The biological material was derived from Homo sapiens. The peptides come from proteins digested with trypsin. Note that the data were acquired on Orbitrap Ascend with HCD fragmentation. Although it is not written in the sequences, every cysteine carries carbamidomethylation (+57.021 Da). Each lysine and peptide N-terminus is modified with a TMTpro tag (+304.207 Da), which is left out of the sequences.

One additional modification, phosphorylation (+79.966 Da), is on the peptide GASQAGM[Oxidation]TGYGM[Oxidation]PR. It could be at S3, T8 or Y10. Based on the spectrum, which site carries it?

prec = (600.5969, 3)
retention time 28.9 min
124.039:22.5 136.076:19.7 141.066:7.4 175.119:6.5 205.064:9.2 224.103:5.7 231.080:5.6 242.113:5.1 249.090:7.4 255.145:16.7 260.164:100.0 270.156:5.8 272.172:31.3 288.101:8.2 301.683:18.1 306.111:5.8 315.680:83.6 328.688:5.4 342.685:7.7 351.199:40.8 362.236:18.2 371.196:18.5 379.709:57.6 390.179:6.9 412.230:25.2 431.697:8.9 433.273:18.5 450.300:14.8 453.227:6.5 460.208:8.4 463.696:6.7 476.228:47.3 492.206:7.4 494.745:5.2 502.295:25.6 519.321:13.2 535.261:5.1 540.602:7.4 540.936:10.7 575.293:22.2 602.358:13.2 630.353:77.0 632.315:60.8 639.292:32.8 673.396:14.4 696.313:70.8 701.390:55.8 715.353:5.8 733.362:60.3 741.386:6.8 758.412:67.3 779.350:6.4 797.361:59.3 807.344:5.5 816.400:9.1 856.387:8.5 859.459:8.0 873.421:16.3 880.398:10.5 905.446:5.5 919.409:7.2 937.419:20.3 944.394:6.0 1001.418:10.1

The peptide is GAS[Phospho]QAGM[Oxidation]TGYGM[Oxidation]PR; the site is S3. Agreement with y7 at 797.361, b6 at 856.387 and y9 at 1001.418 is found for S3 but not for T8. With the modification on S3 there is a fit to y5 at 639.292, y6 at 696.313 and y7 at 797.361; with it on Y10 there is not.

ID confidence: high, 99%
Matched peaks: 136.076 [immonium Y], 175.119 [y1], 205.064 [int(GM[Oxidation])], 231.080 [int(M[Oxidation]T-H2O)], 249.090 [int(M[Oxidation]T)], 255.145 [y2-NH3], 272.172 [y2], 288.101 [int(GM[Oxidation]T-H2O)], 306.111 [int(GM[Oxidation]T)], 362.236 [b1], 390.179 [y7-H2O^2], 412.230 [y4-CH4SO], 433.273 [b2], 463.696 [y8-H2O^2], 476.228 [y4], 492.206 [y9-H2O^2], 502.295 [b3-H3PO4], 575.293 [y5-CH4SO], 630.353 [b4-H3PO4], 632.315 [y6-CH4SO], 639.292 [y5], 696.313 [y6], 701.390 [b5-H3PO4], 733.362 [y7-CH4SO], 758.412 [b6-H3PO4], 779.350 [y7-H2O], 797.361 [y7], 856.387 [b6], 880.398 [y8-CH4SO], 905.446 [b7-H3PO4], 937.419 [y9-CH4SO], 944.394 [y8], 1001.418 [y9]